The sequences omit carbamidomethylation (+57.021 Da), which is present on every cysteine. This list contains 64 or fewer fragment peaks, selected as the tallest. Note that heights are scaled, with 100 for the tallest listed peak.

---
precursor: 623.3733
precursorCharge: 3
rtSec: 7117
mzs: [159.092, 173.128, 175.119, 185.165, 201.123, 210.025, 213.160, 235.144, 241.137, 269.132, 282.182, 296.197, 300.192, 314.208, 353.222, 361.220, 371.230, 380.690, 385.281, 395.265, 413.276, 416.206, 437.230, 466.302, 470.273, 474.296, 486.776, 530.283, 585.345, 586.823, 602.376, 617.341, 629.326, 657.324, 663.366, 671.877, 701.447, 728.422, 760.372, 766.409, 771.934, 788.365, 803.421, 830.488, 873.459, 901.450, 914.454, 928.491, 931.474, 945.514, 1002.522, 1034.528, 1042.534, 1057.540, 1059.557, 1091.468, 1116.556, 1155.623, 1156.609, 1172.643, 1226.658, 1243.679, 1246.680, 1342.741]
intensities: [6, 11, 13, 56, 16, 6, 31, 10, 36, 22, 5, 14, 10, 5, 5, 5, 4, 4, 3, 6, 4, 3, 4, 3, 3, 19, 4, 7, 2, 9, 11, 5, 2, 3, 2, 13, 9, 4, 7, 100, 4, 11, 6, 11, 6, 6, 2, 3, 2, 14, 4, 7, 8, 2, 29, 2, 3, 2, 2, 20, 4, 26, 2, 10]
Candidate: LVLSIVALNDEVKWLR
Conf.: 99%
Mods: none
Elemental formula: C87H146N22O23
Calculated monoisotopic mass: 1867.0931 Da
Share of listed intensity explained: 55%
Cleavages seen: 12 of 15
Neutral mass: 1867.098 Da
Order not shown by the fragments: L1-V2, K13-L15
Assignments: 159.092 = imm. W | 173.128 = internal LS-CO | 175.119 = y1 | 185.165 = a2 | 201.123 = internal LS | 213.160 = b2 | 282.182 = internal VLS-H2O | 296.197 = internal LSI-H2O | 300.192 = internal VLS | 314.208 = internal LSI | 371.230 = internal SIVA | 385.281 = a4 | 395.265 = b4-H2O | 413.276 = b4 | 530.283 = y8++ | 585.345 = y4-NH3 | 586.823 = y9++ | 602.376 = y4 | 663.366 = y11-NH3++ | 671.877 = y11++ | 701.447 = y5 | 728.422 = y12++ | 771.934 = y13++ | 830.488 = y6 | 928.491 = y7-NH3 | 945.514 = y7 | 1042.534 = y8-NH3 | 1059.557 = y8 | 1155.623 = y9-NH3 | 1172.643 = y9 | 1226.658 = y10-NH3 | 1243.679 = y10 | 1342.741 = y11

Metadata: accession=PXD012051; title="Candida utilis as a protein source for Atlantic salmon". The specimen is from Salmo salar. The sample: material: blood plasma. Peptides were produced with trypsin as the protease. The spectra were recorded on Q Exactive.